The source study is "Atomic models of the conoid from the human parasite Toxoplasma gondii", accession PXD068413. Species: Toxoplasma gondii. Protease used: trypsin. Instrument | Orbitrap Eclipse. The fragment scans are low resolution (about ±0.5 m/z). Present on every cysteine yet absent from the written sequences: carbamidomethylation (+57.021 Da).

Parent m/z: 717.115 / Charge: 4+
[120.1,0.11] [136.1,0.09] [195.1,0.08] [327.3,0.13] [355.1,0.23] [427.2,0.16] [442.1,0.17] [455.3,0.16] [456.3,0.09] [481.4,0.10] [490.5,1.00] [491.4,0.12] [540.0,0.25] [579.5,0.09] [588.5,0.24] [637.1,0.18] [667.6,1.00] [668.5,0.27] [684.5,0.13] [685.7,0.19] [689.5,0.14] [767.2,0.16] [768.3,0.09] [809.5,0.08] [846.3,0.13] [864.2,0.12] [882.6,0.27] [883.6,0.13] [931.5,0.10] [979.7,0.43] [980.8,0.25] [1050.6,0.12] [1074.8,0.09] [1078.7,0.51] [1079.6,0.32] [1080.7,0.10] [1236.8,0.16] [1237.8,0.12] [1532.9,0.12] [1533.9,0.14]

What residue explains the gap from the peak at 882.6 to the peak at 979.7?
That is a gap of 97.1, so it matches proline (P) (residue mass 97.1).

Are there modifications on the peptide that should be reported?
No reportable modification.

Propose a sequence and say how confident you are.
1. QAERPGEYFPPPYPPCPPTVVTPLR [high, 99%]

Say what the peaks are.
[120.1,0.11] [F immonium] [136.1,0.09] [Y immonium] [195.1,0.08] [?] [327.3,0.13] [?] [355.1,0.23] [?] [427.2,0.16] [?] [442.1,0.17] [y8^2+] [455.3,0.16] [?] [456.3,0.09] [?] [481.4,0.10] [?] [490.5,1.00] [y9^2+] [491.4,0.12] [?] [540.0,0.25] [b9^2+] [579.5,0.09] [?] [588.5,0.24] [b10^2+] [637.1,0.18] [b11^2+] [667.6,1.00] [y12^2+] [668.5,0.27] [?] [684.5,0.13] [y6] [685.7,0.19] [b12^2+] [689.5,0.14] [?] [767.2,0.16] [b13^2+] [768.3,0.09] [?] [809.5,0.08] [?] [846.3,0.13] [y15^2+] [864.2,0.12] [b15^2+] [882.6,0.27] [y8] [883.6,0.13] [y8 iso1] [931.5,0.10] [b8] [979.7,0.43] [y9] [980.8,0.25] [y9 iso1] [1050.6,0.12] [a9] [1074.8,0.09] [?] [1078.7,0.51] [b9] [1079.6,0.32] [b9 iso1] [1080.7,0.10] [?] [1236.8,0.16] [y11] [1237.8,0.12] [y11 iso1] [1532.9,0.12] [b13] [1533.9,0.14] [?]

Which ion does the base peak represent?
It is y9^2+ at m/z 490.5: the last 9 residues (PPTVVTPLR), charge 2+.